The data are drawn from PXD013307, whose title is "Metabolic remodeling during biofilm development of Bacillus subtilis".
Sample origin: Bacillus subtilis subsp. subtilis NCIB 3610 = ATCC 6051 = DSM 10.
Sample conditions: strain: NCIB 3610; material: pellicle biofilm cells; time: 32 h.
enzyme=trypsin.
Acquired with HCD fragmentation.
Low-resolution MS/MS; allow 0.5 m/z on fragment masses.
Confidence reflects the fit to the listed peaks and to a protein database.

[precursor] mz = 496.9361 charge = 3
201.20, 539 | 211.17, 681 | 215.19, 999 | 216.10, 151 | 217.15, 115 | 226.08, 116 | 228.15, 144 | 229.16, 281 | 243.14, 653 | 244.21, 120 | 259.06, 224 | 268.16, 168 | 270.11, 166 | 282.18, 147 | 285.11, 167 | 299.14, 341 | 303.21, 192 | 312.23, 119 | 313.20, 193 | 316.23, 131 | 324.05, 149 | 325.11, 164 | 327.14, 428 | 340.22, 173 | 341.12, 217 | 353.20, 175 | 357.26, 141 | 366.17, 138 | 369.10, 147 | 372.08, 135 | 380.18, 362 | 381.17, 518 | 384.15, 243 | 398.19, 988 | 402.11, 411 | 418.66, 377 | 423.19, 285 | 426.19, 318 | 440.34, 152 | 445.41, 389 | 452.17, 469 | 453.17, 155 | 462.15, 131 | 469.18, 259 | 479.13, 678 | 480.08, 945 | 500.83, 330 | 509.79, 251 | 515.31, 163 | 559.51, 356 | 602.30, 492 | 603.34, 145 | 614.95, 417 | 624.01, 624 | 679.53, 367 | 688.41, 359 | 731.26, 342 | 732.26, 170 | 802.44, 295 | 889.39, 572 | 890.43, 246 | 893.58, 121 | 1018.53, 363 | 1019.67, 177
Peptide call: LEEVESAESIVKR
ID confidence: 0.99
Calculated monoisotopic mass: 1487.7831 Da | Mass error: +2.2 ppm | Matched intensity: 40% | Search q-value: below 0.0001 | Source protein: Glutamate synthase [NADPH] large chain (gltA, P39812) | Protein positions: 851-863 | Taxon: Bacillus subtilis
Fragment matches: 215.19 [a2]; 243.14 [b2]; 285.11 [y2-H2O]; 303.21 [y2]; 340.22 [y9³⁺]; 366.17 [y6²⁺]; 372.08 [b3]; 384.15 [y3-H2O]; 402.11 [y3]; 445.41 [y8²⁺]; 509.79 [y9²⁺]; 515.31 [y4]; 559.51 [y10²⁺]; 602.30 [y5]; 603.34 [y5 isotope]; 624.01 [y11²⁺]; 688.41 [y12²⁺]; 731.26 [y6]; 732.26 [y6 isotope]; 802.44 [y7]; 889.39 [y8]; 890.43 [y8 isotope]; 1018.53 [y9]; 1019.67 [y9 isotope]